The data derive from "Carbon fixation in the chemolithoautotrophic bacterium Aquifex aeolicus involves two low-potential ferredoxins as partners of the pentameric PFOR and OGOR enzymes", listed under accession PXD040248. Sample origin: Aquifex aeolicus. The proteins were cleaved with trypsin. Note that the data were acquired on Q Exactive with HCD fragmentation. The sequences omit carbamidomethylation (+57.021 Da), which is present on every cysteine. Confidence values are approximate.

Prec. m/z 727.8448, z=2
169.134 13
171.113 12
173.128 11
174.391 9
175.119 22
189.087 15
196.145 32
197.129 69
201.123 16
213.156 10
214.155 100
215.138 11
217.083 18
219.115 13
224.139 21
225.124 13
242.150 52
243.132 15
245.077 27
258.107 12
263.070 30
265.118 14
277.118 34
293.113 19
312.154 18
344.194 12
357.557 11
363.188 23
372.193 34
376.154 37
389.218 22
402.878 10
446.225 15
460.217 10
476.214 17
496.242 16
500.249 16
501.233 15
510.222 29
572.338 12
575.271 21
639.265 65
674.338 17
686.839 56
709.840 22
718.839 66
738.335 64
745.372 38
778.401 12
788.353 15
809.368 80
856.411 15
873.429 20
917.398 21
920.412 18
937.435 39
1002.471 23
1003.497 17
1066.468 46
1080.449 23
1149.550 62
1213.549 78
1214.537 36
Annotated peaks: int. AV (171.113) | int. SE-CO (189.087) | a2+ (214.155) | int. SE (217.083) | b2-H2O+ (224.139) | b2-NH3+ (225.124) | b2+ (242.150) | int. EQ (258.107) | int. FE (277.118) | y3+ (363.188) | b3-NH3+ (372.193) | int. VEM[+15.9949] (376.154) | b3+ (389.218) | y4-CH4SO+ (446.225) | y8-H2O++ (460.217) | int. FEQA (476.214) | b4-H2O+ (500.249) | b4-NH3+ (501.233) | y4+ (510.222) | y5-CH4SO+ (575.271) | y5+ (639.265) | y6-CH4SO+ (674.338) | p-H2O++ (718.839) | y6+ (738.335) | y7-CH4SO+ (745.372) | y7+ (809.368) | y8-CH4SO+ (873.429) | y8-NH3+ (920.412) | y8+ (937.435) | y9-CH4SO+ (1002.471) | y9+ (1066.468) | y10+ (1213.549)
Ranking:
  QLFEQAVEM[+15.9949]SEK | 0.99
PTMs: oxidation on M9; Mass error: -0.6 ppm; Matched intensity: 61%; Bond coverage: 8 of 11; Protein match: Small ribosomal subunit protein uS2 (rpsB, O67809); Neutral mass: 1453.675 Da; Order taken from the database: Q1-L2, S10-K12